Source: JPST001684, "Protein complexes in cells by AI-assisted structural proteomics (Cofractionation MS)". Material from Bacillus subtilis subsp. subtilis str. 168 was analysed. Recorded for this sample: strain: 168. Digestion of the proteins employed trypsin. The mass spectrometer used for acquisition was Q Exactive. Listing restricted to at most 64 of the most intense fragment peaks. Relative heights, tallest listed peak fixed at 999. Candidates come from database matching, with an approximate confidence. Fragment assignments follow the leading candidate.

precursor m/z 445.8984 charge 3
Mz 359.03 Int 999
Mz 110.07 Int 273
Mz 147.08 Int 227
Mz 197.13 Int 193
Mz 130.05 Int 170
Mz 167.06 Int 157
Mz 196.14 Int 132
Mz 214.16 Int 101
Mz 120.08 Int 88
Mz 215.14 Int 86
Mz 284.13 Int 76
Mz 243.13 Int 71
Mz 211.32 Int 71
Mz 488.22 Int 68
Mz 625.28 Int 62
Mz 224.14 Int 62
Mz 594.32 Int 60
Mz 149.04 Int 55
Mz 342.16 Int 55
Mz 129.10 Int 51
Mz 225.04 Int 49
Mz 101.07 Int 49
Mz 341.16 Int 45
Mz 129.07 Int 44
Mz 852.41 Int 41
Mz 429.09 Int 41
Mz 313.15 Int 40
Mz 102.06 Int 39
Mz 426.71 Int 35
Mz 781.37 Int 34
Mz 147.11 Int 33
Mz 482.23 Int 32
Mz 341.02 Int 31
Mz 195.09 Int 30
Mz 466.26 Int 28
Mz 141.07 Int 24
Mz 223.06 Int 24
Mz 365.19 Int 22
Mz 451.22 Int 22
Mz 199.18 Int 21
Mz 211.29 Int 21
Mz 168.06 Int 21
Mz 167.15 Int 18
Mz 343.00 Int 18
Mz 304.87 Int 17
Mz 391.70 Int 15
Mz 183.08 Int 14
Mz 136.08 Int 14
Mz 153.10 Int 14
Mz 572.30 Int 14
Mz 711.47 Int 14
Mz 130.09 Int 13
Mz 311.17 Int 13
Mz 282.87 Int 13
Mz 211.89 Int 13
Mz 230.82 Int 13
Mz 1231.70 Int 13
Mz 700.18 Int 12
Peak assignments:
  147.08 y1+
  284.13 y2+
  341.16 y3+
  488.22 y4+
  625.28 y5+
  313.15 y5++
  781.37 y7+
  852.41 y8+
  426.71 y8++
  129.07 y1-H2O+
  130.05 y1-NH3+
  482.23 y9-H2O++
  224.14 b2-H2O+
  466.26 b4-H2O+
  594.32 b6-H2O+
  101.07 a1+
  214.16 a2+
  342.16 internal HFG
  365.19 internal AGVH
  102.06 E immonium
  110.07 H immonium
  120.08 F immonium
Candidate: QLLEAGVHFGHQ (99%)
Modifications: none
Mass error: +0.2 ppm
Share of listed intensity explained: 41%
Bonds covered: 7 of 11
Taxon: Bacillus subtilis